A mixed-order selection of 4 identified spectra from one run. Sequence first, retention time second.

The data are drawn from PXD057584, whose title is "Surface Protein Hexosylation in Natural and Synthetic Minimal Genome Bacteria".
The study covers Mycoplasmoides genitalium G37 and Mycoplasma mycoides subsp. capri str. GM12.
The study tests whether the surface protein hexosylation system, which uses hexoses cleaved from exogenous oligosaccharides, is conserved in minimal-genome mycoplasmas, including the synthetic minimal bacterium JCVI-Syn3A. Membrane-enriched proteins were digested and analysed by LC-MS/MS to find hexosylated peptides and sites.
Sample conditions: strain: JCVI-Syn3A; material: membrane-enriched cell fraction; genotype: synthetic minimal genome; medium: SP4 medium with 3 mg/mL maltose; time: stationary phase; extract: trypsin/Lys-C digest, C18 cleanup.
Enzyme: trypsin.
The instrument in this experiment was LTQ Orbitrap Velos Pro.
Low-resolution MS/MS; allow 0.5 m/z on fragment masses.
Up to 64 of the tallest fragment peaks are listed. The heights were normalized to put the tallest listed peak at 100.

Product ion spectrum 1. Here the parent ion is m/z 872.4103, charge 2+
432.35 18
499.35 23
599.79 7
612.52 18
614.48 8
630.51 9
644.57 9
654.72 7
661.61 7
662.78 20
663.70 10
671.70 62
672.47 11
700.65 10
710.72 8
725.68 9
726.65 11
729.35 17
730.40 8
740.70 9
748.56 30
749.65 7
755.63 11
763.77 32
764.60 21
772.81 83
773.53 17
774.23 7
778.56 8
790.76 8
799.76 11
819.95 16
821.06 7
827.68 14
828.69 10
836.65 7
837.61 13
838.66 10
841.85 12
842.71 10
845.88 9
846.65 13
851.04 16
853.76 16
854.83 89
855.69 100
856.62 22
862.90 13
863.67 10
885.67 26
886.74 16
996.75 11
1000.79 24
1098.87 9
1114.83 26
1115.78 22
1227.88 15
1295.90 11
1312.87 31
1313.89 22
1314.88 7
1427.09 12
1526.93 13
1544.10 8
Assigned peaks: 432.35: y4; 612.52: b6-H2O; 614.48: y11(2+); 630.51: b6; 644.57: y6-NH3; 661.61: y6; 671.70: y12(2+); 726.65: b7-H2O; 748.56: y7; 749.65: y7+i; 772.81: y14(2+); 799.76: b15(2+); 885.67: y8; 886.74: y8+i; 996.75: b9; 1000.79: y9; 1114.83: y10; 1115.78: y10+i; 1227.88: y11; 1295.90: b12-NH3; 1312.87: b12; 1313.89: b12+i; 1526.93: b14; 1544.10: y14
Peptide matches:
#1 TVSDNLNDHSNDLTAK, almost certain, 99%
Recorded at 29.7 min

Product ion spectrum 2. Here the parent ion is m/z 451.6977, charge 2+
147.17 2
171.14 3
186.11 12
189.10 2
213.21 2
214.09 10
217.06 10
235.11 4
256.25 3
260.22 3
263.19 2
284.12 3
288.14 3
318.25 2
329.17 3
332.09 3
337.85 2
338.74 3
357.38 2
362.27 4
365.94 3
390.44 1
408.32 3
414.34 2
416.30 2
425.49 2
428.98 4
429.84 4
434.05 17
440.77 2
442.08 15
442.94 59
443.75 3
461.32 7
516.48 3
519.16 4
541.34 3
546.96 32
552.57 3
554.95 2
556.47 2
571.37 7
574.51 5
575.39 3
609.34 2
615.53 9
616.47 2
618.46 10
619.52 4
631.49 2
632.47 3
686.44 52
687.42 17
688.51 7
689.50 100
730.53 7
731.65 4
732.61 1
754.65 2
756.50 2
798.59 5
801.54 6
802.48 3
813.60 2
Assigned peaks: 189.10: a2; 217.06: b2; 332.09: b3; 408.32: y3; 442.94: prec-H2O(2+); 571.37: y4; 686.44: y5; 687.42: y5+i; 756.50: b6; 801.54: y6; 802.48: y6+i
Peptide matches:
#1 TDDYNFK, almost certain, 98%
Recorded at 27.5 min

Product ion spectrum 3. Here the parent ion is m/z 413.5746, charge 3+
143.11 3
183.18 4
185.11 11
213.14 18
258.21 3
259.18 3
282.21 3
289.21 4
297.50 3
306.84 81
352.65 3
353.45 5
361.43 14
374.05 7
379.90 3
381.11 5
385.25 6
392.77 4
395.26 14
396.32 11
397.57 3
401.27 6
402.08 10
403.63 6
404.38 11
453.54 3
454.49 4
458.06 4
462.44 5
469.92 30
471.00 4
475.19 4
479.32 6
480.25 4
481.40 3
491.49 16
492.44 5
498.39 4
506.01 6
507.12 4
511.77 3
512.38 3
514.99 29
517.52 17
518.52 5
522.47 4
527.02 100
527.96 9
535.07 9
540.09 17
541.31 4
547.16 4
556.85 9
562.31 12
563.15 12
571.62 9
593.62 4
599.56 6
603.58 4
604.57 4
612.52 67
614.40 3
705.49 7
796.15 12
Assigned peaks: 183.18: a2; 282.21: b3; 402.08: y3; 479.32: y8(2+); 514.99: y9(2+); 517.52: y4; 518.52: y4+i; 562.31: y10-H2O(2+); 571.62: y10(2+)
Peptide matches:
#1 PIAPLTEDVRK, almost certain, 99%
Recorded at 34.9 min

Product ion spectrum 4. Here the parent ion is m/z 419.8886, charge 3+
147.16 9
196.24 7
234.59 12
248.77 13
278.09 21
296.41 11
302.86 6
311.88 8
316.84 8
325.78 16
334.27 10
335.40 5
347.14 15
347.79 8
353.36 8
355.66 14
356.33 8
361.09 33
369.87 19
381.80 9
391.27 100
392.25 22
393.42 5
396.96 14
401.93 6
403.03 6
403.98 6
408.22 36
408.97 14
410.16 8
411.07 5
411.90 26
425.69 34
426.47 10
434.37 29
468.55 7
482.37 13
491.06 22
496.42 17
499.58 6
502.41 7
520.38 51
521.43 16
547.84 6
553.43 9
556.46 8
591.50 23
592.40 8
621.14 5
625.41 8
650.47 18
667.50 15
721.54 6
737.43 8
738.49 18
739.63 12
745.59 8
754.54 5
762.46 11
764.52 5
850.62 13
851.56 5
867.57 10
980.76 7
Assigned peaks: 147.16: y1; 196.24: y3(2+); 361.09: b6-H2O(2+); 391.27: y3; 392.25: y3+i; 425.69: b7-H2O(2+) or b7-NH3(2+); 434.37: b7(2+); 867.57: b7
Peptide matches:
#1 ELADYFKPFK, highly likely, 85%
Recorded at 31.0 min